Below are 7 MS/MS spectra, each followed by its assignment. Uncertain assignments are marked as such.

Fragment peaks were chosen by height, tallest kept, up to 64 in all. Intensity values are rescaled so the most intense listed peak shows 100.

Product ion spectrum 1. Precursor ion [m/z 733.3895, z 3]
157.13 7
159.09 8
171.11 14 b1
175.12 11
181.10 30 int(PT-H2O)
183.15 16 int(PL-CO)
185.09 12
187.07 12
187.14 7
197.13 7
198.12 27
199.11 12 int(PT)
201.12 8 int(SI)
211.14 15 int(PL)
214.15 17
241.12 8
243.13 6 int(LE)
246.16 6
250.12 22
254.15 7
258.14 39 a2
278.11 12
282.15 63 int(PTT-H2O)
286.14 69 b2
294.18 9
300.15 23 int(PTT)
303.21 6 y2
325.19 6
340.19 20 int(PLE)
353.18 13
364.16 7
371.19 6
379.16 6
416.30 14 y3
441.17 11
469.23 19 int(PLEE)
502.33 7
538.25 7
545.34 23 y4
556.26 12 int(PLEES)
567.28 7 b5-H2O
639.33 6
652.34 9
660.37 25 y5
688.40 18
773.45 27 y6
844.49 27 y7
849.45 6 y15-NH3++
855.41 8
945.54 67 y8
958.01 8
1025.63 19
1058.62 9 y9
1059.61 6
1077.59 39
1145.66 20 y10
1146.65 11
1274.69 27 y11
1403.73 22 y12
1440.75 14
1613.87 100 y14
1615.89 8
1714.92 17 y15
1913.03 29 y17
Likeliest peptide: (cam)-IDPTTPLEESITALDEIRK
Assignment confidence: good
Precursor mass error: -0.5 ppm; Intensity explained: 67%; Measured neutral mass: 2197.147 Da

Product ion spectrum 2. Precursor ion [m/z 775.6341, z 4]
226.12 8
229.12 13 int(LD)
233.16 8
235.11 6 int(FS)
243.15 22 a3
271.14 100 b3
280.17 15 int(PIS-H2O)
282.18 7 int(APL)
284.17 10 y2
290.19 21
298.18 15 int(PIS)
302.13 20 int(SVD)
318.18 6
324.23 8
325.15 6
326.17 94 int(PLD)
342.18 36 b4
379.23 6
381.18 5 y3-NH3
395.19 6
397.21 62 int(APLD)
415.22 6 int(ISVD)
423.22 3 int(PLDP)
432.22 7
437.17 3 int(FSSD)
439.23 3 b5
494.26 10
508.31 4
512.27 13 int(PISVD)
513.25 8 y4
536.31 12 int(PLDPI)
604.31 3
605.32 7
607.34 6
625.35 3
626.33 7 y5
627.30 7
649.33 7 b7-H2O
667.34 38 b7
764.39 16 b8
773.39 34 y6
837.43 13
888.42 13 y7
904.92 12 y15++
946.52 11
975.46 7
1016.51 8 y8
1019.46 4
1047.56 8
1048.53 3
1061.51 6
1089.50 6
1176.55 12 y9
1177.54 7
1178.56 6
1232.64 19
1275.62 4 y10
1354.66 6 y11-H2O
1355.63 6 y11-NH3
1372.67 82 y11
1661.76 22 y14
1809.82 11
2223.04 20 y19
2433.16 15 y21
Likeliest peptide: (cam)-GGVAPLDPISVDLFSSDPVC(cam)KDFLDNHK
Assignment confidence: fair
Measured neutral mass: 3098.507 Da

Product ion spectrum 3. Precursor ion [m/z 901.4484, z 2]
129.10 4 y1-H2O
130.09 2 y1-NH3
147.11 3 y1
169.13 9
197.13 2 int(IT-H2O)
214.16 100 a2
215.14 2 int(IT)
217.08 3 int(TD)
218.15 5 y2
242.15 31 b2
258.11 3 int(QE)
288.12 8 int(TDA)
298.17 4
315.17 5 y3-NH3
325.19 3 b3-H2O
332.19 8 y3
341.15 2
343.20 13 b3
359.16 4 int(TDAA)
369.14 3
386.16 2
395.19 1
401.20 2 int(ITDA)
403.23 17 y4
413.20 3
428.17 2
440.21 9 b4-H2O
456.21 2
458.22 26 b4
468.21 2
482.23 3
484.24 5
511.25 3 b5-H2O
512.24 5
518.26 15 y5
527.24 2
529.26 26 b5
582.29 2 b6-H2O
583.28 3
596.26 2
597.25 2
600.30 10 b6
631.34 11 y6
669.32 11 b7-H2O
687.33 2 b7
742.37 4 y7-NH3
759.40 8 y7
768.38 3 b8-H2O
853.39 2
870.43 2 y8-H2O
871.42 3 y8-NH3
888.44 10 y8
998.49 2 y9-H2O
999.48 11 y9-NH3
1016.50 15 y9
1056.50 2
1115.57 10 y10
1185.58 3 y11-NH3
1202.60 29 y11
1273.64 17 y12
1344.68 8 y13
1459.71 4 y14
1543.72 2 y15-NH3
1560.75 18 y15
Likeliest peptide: (cam)-AITDAASVQEQLDANAK
Assignment confidence: speculative
Measured neutral mass: 1800.882 Da

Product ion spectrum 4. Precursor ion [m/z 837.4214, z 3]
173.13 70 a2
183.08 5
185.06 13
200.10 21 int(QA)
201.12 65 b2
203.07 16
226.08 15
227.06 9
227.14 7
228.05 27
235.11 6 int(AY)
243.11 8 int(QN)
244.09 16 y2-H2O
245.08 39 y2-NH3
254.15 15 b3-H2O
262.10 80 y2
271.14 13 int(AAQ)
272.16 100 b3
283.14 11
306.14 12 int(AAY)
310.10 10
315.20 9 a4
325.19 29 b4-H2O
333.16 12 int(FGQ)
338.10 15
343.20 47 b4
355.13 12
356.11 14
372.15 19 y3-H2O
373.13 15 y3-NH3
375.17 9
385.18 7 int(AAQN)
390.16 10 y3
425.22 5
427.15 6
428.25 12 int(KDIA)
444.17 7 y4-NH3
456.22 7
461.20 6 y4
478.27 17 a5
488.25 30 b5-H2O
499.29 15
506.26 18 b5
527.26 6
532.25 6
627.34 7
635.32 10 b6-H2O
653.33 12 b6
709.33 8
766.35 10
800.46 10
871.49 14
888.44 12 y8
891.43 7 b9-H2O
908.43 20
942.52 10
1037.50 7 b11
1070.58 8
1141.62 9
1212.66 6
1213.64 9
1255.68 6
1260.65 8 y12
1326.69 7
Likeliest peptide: SLAAYFGQAGAAAAGTTIKDIAAQNQ(deam)
Assignment confidence: tentative
Runners-up: SLAAYFGQAGAAAAGTTIKDIAAQN(deam)Q (speculative)
These differ only in where the modification sits.
Species: Verticillium dahliae; Measured neutral mass: 2509.242 Da

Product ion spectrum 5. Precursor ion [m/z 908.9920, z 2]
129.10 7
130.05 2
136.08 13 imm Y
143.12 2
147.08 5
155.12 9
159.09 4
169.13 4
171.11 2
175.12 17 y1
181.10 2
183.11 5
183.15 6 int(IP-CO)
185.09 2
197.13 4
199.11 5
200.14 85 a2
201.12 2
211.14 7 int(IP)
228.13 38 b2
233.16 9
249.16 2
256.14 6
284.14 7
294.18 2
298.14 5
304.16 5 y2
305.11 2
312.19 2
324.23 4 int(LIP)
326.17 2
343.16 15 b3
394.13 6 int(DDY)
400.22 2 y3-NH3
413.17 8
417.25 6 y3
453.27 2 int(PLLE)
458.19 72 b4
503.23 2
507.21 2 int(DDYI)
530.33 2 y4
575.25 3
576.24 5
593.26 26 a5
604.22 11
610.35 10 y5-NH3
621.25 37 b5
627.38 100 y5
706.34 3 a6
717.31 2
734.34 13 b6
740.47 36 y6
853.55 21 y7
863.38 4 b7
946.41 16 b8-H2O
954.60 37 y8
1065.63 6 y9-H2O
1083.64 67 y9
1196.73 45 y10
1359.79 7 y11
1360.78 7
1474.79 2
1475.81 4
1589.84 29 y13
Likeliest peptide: (cam)-AVDDYIETLIPLLER
Assignment confidence: fair
Measured neutral mass: 1815.969 Da

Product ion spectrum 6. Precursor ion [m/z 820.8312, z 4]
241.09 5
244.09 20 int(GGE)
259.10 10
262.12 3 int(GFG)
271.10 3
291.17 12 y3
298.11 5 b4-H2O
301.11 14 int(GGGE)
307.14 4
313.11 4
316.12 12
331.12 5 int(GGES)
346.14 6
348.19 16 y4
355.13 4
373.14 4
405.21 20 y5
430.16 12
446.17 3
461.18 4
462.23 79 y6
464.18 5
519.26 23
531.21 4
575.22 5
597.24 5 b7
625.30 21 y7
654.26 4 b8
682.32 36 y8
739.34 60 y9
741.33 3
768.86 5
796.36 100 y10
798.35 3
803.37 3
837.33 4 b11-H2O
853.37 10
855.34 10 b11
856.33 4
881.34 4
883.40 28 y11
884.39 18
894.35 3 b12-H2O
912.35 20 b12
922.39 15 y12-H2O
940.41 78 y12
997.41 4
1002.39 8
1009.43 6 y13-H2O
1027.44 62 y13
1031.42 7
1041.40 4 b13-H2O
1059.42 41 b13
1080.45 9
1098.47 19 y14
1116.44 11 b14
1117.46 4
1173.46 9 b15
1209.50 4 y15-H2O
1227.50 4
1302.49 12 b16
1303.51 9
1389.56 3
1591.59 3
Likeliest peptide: (cam)-GGSGGSHGGGSGFGGESGGSYGGGEEASGSGGGYGGGSGK
Assignment confidence: tentative
Runners-up: GGSGGSH(cam)GGGSGFGGESGGSYGGGEEASGSGGGYGGGSGK (speculative)
These differ only in where the modification sits.
Measured neutral mass: 3279.296 Da

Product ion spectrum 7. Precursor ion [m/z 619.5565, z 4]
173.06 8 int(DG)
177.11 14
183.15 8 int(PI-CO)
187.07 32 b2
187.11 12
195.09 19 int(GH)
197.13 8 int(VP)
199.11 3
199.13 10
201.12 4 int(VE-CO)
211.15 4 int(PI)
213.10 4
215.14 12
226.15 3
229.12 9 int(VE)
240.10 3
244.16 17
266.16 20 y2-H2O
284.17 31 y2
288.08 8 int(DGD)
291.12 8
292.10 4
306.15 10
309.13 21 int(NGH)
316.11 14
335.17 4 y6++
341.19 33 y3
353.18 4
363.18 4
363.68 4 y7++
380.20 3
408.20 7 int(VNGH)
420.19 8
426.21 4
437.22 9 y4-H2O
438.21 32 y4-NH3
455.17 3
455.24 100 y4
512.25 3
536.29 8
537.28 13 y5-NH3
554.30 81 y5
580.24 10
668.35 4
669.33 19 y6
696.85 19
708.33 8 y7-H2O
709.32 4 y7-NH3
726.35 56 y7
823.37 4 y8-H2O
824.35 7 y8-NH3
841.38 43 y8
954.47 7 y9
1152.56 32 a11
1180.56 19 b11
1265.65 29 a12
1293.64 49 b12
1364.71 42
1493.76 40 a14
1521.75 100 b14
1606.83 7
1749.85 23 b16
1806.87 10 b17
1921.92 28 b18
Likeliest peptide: GEELFTGVVPILVELDGDVNGHK, carrying a calcium ion in place of two protons (+37.947 Da) at an undetermined site
Assignment confidence: good
Species: Aequorea victoria; Measured neutral mass: 2474.197 Da

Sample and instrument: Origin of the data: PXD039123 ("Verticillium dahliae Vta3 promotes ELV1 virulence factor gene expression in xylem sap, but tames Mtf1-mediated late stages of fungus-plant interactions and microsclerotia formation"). Source species: Verticillium dahliae JR2. The study examines how the transcription factor Vta3 of the tomato wilt fungus Verticillium dahliae controls virulence genes and the regulator Mtf1. For proteomics, GFP-Trap pull-downs from the wild type, a free-GFP strain and a Vta3-GFP strain tested whether Mtf1 co-purifies with Vta3. Digestion: trypsin. The data come from Q Exactive HF. Fragment m/z values are singly charged equivalents where a charge could be assigned, and as recorded otherwise.